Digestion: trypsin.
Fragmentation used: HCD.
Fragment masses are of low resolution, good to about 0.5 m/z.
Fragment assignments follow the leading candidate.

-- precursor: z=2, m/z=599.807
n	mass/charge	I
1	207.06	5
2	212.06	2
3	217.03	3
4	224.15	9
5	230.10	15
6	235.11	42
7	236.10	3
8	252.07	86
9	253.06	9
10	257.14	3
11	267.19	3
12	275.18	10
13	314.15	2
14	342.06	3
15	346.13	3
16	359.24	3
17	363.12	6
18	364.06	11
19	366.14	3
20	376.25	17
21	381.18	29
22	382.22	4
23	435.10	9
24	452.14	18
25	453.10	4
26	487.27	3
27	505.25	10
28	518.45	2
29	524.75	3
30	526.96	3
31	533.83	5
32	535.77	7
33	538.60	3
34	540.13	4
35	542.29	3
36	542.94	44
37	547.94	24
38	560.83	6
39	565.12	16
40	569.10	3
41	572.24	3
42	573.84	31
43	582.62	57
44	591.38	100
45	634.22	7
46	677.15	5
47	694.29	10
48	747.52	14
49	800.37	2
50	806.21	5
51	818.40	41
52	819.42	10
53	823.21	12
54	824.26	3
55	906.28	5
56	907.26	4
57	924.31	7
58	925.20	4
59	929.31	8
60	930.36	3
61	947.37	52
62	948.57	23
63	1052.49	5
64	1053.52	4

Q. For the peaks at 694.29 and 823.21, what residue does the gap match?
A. Observed 128.92, residue mass 129.04, matched to glutamate (E).

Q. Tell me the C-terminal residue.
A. K, that is, lysine.

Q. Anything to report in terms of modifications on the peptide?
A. No, there is none to report.

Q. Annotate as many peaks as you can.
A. 275.18 -> y2 +KK; 376.25 -> y3 +T; 505.25 -> y4 +E; 634.22 -> y5 +E; 747.52 -> y6 +L; 818.40 -> y7 +A; 947.37 -> y8 +E; 542.94 -> y9++ +H; 252.07 -> b2 +NH; 381.18 -> b3 +E; 452.14 -> b4 +A; 565.12 -> b5 +L; 694.29 -> b6 +E; 823.21 -> b7 +E; 924.31 -> b8 +T; 1052.49 -> b9 +K; 257.14 -> y2-H2O; 359.24 -> y3-NH3; 487.27 -> y4-H2O; 800.37 -> y7-H2O; 235.11 -> b2-NH3; 363.12 -> b3-H2O; 364.06 -> b3-NH3; 435.10 -> b4-NH3; 806.21 -> b7-NH3; 906.28 -> b8-H2O; 224.15 -> a2; 382.22 -> b3 13C; 453.10 -> b4 13C; 819.42 -> y7 13C; 824.26 -> b7 13C; 925.20 -> b8 13C; 1053.52 -> b9 13C

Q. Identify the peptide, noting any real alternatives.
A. NHEALEETKK, very strong

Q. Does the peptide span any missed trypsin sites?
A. Total missed: 1 (after K9).